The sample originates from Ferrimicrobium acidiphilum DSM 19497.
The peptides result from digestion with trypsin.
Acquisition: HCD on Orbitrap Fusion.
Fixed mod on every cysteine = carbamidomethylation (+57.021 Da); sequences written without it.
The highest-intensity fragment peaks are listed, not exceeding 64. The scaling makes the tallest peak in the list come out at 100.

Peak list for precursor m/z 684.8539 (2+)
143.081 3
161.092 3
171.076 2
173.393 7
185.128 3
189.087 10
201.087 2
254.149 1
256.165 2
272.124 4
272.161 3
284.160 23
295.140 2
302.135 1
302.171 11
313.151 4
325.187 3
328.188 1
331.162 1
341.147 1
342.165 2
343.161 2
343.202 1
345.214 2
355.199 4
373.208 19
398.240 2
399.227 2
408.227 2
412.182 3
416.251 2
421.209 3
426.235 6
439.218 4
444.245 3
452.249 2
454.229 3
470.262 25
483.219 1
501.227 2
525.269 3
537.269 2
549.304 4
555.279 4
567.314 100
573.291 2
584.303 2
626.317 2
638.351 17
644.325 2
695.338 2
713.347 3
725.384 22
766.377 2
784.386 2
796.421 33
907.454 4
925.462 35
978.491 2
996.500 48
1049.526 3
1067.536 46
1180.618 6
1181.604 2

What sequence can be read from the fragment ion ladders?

With m/z 684.8539 and charge 2+, the precursor has a neutral mass of 1367.693 Da.

y ladder, starting at 19.018 for water plus a proton, read from the C-terminus:
y ion 470.262: +451.244 = a gap that this step does not resolve
y ion 567.314: +97.052 = P
y ion 638.351: +71.037 = A
y ion 725.384: +87.033 = S
y ion 796.421: +71.037 = A
y ion 925.462: +129.041 = E
y ion 1067.536: +142.074 = perhaps A + A
y ion 1180.618: +113.082 = L/I
Mass difference, last y ion to MH+: 188.08 = possibly S + T

b-ion ladder, read starting at the N-terminus, from a single proton (1.007):
b2 189.087: +188.080 = possibly G + M, or S + T
b3 302.171: +113.084 = L/I
b4 373.208: +71.037 = A
b5 444.245: +71.037 = A
b6 573.291: +129.046 = E
b7 644.325: +71.034 = A
b ion 996.500: +352.175 = a gap that this step does not resolve
Last b ion to MH+ minus water: 354.19 = a gap that this step does not resolve

Joining the ladders at b 996.500 and y 470.262: 97.05 = P

Partial sequence: (188.080 Da)LAAEASAPP(354.19 Da). Leu and Ile weigh the same, so both are written L.

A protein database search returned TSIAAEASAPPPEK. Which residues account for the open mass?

The gap of 188.080 is TS, calculated 188.080.
The gap of 354.19 is PEK, calculated 354.190.
The peptide's calculated mass is 1367.693 Da.

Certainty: 99%
Peak labels:
m/z 470.262: y4+
m/z 567.314: y5+
m/z 638.351: y6+
m/z 725.384: y7+
m/z 796.421: y8+
m/z 925.462: y9+
m/z 1067.536: y11+
m/z 1180.618: y12+
m/z 189.087: b2+
m/z 302.171: b3+
m/z 373.208: b4+
m/z 444.245: b5+
m/z 573.291: b6+
m/z 644.325: b7+
m/z 996.500: b11+
m/z 452.249: y4-H2O+
m/z 549.304: y5-H2O+
m/z 907.454: y9-H2O+
m/z 454.229: y9-H2O++
m/z 1049.526: y11-H2O+
m/z 525.269: y11-H2O++
m/z 171.076: b2-H2O+
m/z 284.160: b3-H2O+
m/z 355.199: b4-H2O+
m/z 426.235: b5-H2O+
m/z 555.279: b6-H2O+
m/z 626.317: b7-H2O+
m/z 713.347: b8-H2O+
m/z 784.386: b9-H2O+
m/z 978.491: b11-H2O+
m/z 161.092: a2+
m/z 345.214: a4+
m/z 416.251: a5+
m/z 143.081: int. AA
m/z 185.128: int. IA
m/z 201.087: int. AE
m/z 254.149: int. SIA-H2O
m/z 256.165: int. IAA
m/z 272.124: int. AAE
m/z 272.161: int. SIA
m/z 343.161: int. AAEA
m/z 421.209: int. PPPE